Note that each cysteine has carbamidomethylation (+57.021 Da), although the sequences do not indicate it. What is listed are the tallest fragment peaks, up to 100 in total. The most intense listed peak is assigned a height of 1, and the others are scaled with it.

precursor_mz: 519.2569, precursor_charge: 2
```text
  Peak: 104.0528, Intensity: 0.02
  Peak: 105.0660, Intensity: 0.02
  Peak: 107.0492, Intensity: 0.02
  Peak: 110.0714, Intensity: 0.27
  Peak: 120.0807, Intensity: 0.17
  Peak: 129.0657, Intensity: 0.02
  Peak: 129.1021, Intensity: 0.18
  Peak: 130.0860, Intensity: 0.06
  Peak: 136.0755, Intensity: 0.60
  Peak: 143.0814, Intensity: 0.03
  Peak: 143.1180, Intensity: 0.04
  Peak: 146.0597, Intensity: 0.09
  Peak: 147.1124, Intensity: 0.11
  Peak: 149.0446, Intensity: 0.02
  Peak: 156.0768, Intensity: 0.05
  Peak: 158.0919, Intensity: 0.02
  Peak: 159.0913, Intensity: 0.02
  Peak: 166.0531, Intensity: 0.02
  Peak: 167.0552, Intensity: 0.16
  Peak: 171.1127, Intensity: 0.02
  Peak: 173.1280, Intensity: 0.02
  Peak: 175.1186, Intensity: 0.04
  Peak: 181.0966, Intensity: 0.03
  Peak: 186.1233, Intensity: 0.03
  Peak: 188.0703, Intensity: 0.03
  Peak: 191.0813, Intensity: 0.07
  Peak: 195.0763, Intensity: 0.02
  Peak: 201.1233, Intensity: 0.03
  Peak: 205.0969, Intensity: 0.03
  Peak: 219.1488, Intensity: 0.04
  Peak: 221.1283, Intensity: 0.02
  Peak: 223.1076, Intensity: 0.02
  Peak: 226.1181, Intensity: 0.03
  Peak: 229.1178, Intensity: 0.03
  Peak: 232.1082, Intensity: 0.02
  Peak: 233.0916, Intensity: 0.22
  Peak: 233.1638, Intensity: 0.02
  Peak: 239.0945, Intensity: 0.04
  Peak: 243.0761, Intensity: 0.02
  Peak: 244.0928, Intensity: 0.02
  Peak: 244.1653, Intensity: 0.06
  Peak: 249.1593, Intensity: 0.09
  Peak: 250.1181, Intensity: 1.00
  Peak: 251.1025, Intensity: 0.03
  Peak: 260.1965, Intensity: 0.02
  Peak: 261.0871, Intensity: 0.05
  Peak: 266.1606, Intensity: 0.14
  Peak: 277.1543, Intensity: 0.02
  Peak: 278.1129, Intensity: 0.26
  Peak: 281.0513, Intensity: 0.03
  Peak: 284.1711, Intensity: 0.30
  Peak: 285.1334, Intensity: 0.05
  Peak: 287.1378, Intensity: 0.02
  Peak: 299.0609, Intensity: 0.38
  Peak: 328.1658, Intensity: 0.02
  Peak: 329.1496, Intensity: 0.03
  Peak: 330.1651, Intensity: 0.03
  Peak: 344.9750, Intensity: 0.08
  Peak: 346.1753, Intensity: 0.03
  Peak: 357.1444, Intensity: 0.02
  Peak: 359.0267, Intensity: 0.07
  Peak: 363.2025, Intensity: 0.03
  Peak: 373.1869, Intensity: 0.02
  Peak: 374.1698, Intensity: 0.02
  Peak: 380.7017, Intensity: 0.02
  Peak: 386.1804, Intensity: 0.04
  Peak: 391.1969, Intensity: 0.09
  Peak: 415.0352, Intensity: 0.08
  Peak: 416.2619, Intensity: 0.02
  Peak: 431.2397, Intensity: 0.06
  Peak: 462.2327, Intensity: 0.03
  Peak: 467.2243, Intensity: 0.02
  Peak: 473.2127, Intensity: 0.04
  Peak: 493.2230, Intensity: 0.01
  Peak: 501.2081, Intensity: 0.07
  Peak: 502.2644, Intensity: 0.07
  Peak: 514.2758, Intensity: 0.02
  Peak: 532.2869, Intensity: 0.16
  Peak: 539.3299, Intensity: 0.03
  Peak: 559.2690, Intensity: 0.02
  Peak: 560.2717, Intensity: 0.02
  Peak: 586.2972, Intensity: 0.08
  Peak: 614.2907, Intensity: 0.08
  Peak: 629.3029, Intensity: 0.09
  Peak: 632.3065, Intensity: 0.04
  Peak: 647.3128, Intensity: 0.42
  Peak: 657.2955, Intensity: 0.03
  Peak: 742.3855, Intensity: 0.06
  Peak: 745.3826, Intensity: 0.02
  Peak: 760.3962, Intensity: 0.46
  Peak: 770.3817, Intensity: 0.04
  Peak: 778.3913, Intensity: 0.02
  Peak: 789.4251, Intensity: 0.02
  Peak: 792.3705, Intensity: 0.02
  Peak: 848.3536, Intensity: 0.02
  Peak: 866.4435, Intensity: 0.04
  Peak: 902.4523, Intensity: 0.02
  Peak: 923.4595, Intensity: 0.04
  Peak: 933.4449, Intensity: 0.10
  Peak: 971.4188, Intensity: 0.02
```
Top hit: NYIDTFHK
Certainty: near certain
Monoisotopic mass: 1036.4978 Da | Precursor mass error: +1.4 ppm | Bonds covered: 7 of 7 | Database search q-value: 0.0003 | Protein: Calpain-B-like isoform X1 (LOC116292719, A0A6P8HTG6) | Observed mass: 1036.499 Da | Residues whose order the peaks leave open: none
Labelled peaks: 110.0714 imm H | 120.0807 imm F | 129.1021 y1-H2O | 130.0860 y1-NH3 | 136.0755 imm Y | 147.1124 y1 | 201.1233 internal ID-CO | 229.1178 internal ID | 249.1593 internal YI-CO | 250.1181 a2 | 261.0871 b2-NH3 | 266.1606 y2-H2O | 277.1543 internal YI | 278.1129 b2 | 284.1711 y2 | 285.1334 internal FH | 330.1651 internal IDT | 363.2025 a3 | 373.1869 b3-H2O | 374.1698 b3-NH3 | 380.7017 y6 2+ | 386.1804 internal TFH | 391.1969 b3 | 431.2397 y3 | 462.2327 y7 2+ | 501.2081 internal DTFH | 514.2758 y4-H2O | 532.2869 y4 | 629.3029 y5-H2O | 647.3128 y5 | 742.3855 y6-H2O | 760.3962 y6 | 923.4595 y7

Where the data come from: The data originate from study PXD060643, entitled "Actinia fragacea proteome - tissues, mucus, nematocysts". Species: Actinia fragacea. Experimental condition: material: nematocysts; extract: SDT buffer protein extract, trypsin digest. The proteins were cleaved with trypsin. Recorded on Q Exactive HF.